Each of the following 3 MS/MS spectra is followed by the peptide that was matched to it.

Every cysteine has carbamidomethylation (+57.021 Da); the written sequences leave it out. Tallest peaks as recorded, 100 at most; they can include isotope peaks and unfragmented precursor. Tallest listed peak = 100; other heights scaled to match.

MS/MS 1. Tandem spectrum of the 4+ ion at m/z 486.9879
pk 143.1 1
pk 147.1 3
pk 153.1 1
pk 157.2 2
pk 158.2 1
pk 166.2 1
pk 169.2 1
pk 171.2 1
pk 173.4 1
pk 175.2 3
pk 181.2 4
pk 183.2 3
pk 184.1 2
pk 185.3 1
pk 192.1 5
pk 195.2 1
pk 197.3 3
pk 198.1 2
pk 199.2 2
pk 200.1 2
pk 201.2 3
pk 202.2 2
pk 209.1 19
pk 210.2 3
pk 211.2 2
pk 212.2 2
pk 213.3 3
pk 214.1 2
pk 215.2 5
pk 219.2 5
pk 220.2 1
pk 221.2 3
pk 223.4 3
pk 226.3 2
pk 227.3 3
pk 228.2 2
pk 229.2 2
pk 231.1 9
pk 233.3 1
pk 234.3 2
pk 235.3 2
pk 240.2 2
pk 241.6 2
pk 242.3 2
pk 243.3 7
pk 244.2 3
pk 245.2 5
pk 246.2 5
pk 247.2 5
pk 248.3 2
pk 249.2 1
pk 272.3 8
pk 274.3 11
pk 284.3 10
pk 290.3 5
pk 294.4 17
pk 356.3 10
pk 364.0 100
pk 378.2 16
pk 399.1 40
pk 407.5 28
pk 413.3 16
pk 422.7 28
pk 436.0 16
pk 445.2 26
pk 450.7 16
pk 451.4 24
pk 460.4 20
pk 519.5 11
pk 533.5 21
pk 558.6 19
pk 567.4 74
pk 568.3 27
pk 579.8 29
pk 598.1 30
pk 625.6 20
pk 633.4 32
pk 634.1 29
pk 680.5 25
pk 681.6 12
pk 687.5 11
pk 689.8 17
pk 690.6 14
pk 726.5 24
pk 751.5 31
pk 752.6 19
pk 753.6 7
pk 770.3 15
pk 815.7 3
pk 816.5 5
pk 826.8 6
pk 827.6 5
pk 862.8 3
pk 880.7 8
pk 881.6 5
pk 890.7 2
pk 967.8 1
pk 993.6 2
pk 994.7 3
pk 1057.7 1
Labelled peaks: 147.1 -> y1 +K; 294.4 -> y2 +F; 407.5 -> y3 +L; 567.4 -> y4 +C; 284.3 -> y4++; 680.5 -> y5 +L; 751.5 -> y6 +A; 880.7 -> y7 +E; 993.6 -> y8 +L; 687.5 -> y11++ +DKH; 579.8 -> y14+++ +M[Oxidation]ES; 625.6 -> y15+++ +H; 209.1 -> b2 +AH; 243.3 -> b4++ +M[Oxidation]E; 533.5 -> b9++; 598.1 -> b10++ +E; 399.1 -> b10+++; 633.4 -> b11++ +A; 422.7 -> b11+++; 689.8 -> b12++ +L; 460.4 -> b12+++; 770.3 -> b13++ +C; 181.2 -> a2; 568.3 -> y4 isotope; 681.6 -> y5 isotope; 752.6 -> y6 isotope; 881.6 -> y7 isotope
Proposed sequence: AHM[Oxidation]ESDKHLEALCLFK (secure)
Modifications: oxidation on M3
Backbone bonds with an ion: 12 of 15
From protein: Nuclear pore complex protein Nup98-Nup96 (NUP98, P52948)
Measured neutral mass: 1943.922 Da
Order not fixed by the main ion series: M3-E4, D6-H8

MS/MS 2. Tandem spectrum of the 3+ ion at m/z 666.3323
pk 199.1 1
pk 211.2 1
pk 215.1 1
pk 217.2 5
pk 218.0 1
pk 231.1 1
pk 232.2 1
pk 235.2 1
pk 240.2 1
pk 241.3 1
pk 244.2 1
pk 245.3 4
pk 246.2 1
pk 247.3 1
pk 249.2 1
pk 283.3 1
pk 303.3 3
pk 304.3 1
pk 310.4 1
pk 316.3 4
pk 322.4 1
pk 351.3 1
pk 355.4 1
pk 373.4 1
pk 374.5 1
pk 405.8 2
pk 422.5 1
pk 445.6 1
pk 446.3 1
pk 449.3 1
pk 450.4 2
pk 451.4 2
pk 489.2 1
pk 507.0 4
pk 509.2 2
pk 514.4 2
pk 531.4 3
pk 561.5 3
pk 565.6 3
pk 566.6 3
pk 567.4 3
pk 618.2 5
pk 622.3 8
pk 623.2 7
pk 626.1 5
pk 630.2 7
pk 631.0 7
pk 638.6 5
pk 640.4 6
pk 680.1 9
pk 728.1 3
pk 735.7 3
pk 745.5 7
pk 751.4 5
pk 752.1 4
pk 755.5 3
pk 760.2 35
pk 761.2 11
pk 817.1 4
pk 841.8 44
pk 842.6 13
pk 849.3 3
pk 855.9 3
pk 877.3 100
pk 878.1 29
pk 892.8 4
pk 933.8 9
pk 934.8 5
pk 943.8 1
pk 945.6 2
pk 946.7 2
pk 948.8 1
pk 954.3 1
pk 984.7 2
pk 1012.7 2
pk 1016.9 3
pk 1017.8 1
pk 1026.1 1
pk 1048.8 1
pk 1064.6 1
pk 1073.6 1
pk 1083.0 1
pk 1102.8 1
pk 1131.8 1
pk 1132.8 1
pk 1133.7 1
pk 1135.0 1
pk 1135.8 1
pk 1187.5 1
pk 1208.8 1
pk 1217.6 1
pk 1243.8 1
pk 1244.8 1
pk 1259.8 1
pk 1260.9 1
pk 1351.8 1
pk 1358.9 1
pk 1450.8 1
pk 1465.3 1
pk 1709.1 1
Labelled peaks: 303.3 -> y2 +KR; 531.4 -> y4 +VE; 745.5 -> y6 +VD; 1016.9 -> y9 +ATV; 509.2 -> y9++; 566.6 -> y10++ +D; 680.1 -> y12++ +VQ; 760.2 -> y13++ +C; 841.8 -> y14++ +Y; 561.5 -> y14+++; 877.3 -> y15++ +A; 933.8 -> y16++ +L; 245.3 -> b2 +ML; 316.3 -> b3 +A; 849.3 -> b7-NH3; 217.2 -> a2; 451.4 -> a4; 1017.8 -> y9 isotope
Proposed sequence: MLAYCVQDATVVDVEKR (secure)
Modifications: only the fixed ones
Backbone bonds with an ion: 10 of 16
From protein: SH3 and PX domain-containing protein 2A (SH3PXD2A, Q5TCZ1)
Measured neutral mass: 1995.975 Da
Order not fixed by the main ion series: V6-Q7, A9-V11, V12-D13, V14-E15, K16-R17

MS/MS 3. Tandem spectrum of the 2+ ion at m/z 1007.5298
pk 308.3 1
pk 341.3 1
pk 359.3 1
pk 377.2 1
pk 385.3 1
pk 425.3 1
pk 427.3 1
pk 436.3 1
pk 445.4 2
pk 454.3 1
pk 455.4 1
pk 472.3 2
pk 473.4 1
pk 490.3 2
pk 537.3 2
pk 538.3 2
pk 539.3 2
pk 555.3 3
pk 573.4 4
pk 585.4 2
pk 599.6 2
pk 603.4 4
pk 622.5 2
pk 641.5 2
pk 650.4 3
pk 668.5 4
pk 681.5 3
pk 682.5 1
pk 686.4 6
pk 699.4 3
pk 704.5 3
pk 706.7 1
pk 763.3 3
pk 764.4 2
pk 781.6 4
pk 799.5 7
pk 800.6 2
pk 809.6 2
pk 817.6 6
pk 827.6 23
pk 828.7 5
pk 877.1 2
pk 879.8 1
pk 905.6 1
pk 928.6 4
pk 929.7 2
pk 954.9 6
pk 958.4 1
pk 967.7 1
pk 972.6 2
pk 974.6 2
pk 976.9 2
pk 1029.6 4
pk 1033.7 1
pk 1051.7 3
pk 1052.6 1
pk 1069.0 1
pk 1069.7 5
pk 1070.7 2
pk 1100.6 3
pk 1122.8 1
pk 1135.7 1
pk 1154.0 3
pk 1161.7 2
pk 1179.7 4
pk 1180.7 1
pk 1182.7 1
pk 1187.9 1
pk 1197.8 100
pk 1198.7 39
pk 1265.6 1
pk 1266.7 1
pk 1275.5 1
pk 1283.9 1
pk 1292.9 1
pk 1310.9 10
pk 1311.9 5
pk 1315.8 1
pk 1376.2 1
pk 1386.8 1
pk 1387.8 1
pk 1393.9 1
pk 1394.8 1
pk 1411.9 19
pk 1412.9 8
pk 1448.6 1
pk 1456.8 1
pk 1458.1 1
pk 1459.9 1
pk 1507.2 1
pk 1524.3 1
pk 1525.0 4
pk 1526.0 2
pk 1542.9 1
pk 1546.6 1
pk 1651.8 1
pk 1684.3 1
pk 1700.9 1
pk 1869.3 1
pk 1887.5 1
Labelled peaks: 827.6 -> y7; 928.6 -> y8 +T; 1029.6 -> y9 +T; 1100.6 -> y10 +A; 1197.8 -> y11 +P; 599.6 -> y11++; 1310.9 -> y12 +L; 1411.9 -> y13 +T; 1525.0 -> y14 +I; 763.3 -> y14++; 490.3 -> b5; 603.4 -> b6 +I; 704.5 -> b7 +T; 817.6 -> b8 +L; 809.6 -> y7-H2O; 1179.7 -> y11-H2O; 472.3 -> b5-H2O; 585.4 -> b6-H2O; 686.4 -> b7-H2O; 799.5 -> b8-H2O; 828.7 -> y7 isotope; 929.7 -> y8 isotope; 1198.7 -> y11 isotope; 1311.9 -> y12 isotope; 1412.9 -> y13 isotope; 1526.0 -> y14 isotope
Proposed sequence: SSSDLITLPATTPPCPTKK (secure)
Modifications: only the fixed ones
Backbone bonds with an ion: 8 of 18
From protein: SH3 and PX domain-containing protein 2A (SH3PXD2A, Q5TCZ1)
Measured neutral mass: 2013.045 Da
Order not fixed by the main ion series: S1-L5, P13-K19

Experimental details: The origin of the sample is Homo sapiens. BioID proximity biotinylation was used to map the in-cell neighbours of the invadopodia protein Tks5 in MDA-MB-231 breast cancer cells seeded on gelatin. Biotinylated proteins captured from cells expressing full-length Tks5-BirA*, PX-domain-deleted Tks5-BirA* (short form, not localized to invadopodia) or BirA* alone were compared by label-free quantification, with biological duplicates each injected three times. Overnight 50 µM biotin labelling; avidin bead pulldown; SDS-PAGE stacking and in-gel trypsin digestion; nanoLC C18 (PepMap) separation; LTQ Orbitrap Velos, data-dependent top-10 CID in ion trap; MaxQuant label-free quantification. Protein cleavage by trypsin. The spectra were recorded on LTQ Orbitrap Velos. Expect fragment mass errors of up to 0.5 m/z.